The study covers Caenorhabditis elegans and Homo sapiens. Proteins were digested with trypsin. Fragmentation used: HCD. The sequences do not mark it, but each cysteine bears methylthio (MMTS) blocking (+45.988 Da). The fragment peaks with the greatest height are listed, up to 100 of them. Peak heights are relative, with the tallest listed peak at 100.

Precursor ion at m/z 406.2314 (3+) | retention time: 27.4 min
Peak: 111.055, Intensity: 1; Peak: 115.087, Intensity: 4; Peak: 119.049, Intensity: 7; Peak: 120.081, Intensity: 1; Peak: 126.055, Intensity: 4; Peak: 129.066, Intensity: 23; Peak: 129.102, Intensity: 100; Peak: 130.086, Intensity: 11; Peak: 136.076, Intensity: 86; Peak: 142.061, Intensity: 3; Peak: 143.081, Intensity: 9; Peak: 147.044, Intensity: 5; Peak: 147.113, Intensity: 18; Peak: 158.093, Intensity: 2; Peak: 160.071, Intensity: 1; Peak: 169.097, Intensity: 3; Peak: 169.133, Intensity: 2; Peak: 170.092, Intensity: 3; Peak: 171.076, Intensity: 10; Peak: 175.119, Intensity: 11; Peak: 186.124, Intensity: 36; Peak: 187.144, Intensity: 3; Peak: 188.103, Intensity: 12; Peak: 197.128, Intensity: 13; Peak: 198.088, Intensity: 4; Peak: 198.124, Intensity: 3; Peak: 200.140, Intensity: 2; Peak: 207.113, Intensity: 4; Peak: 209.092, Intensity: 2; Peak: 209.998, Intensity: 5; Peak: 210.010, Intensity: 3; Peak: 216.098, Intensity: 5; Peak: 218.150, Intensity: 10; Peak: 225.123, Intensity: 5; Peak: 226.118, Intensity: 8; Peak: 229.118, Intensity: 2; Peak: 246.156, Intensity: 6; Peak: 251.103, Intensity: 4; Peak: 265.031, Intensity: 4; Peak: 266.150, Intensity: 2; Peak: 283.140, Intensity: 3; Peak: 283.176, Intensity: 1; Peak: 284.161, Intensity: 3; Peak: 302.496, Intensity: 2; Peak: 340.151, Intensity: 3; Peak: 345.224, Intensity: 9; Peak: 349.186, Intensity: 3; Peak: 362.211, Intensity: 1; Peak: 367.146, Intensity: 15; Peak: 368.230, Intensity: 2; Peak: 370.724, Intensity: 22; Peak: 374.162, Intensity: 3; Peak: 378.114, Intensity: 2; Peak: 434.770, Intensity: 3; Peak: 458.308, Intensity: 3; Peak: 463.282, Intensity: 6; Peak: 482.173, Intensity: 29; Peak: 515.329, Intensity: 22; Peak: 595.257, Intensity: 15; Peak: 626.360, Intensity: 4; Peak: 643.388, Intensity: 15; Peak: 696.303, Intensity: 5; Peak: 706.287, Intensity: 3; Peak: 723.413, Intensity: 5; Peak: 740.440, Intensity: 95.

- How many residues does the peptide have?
  Number of residues: 12.

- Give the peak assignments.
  {"b_2-H2O+": 111.055, "b_2+": 129.066, "Imm-Y": 136.076, "y_1-NH3+": 158.093, "y_1+": 175.119, "int GK": 186.124, "int PQ-CO": 198.124, "int PQ": 226.118, "y_2+": 246.156, "int PQG": 283.140, "int GKP": 283.176, "y_3+": 345.224, "int YGK": 349.186, "y_7-NH3++": 362.211, "y_7++": 370.724, "y_8++": 434.770, "y_4+": 458.308, "y_9++": 463.282, "y_5+": 515.329, "y_6-NH3+": 626.360, "y_6+": 643.388, "y_7-NH3+": 723.413, "y_7+": 740.440}

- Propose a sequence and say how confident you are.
  GAYGKPQGLVAR
Est. probability: 99%

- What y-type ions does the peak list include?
  y1, y2, y3, y4, y5, y6, y7, y8 and y9.

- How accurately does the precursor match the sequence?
  The calculated value is m/z 406.2314, and the resulting error is 0.0 ppm.

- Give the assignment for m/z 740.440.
  m/z 740.440 is due to y_7+, that is, the last 7 residues (PQGLVAR), charge 1+.